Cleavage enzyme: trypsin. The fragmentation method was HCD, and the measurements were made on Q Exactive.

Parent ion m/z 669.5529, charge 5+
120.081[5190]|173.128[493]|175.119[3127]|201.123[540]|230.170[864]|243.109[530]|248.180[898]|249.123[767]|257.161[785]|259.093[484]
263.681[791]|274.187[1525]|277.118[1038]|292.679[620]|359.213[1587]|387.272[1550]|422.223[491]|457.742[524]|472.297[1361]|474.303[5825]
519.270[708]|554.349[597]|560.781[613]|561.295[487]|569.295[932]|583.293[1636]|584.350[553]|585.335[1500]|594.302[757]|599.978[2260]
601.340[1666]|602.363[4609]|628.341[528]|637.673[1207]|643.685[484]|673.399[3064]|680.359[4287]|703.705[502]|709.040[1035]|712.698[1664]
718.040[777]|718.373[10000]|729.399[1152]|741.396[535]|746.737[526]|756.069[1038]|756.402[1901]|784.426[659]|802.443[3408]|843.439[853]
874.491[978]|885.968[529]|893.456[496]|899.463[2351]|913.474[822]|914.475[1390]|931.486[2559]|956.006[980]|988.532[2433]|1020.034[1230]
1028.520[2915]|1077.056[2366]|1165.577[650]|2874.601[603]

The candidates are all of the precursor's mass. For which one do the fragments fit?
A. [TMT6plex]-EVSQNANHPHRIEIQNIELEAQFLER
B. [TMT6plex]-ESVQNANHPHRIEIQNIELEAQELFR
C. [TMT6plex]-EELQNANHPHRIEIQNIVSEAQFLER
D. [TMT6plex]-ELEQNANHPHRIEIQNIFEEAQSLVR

Answer: D

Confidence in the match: firm
Fragment annotation: y1 (175.12), y2 (274.19), y3 (387.27), y4 (474.30), y5 (602.36), y6 (673.40), y7 (802.44), y8 (931.49), b1 (359.21), b2 (472.30), b3 (601.34), b4 (729.40), b5 (843.44), b6 (914.48), b7 (1028.52), b8 (1165.58), b8++ (583.29), b11+++ (519.27), b13++ (899.46), b13+++ (599.98), b14++ (956.01), b14+++ (637.67), b15++ (1020.03), b15+++ (680.36), b16++ (1077.06), b16+++ (718.37), b17+++ (756.07), y2-NH3 (257.16), y5-H2O (584.35), y5-NH3 (585.34), y5-H2O++ (292.68), y7-H2O (784.43), y8-H2O (913.47), y15-H2O++ (885.97), int(SL-CO) (173.13), int(SL) (201.12), int(QN) (243.11), int(FE-CO) (249.12), int(EE) (259.09), int(FE) (277.12), Imm-F (120.08), intact tag (230.17), b17+++ isotope (756.40)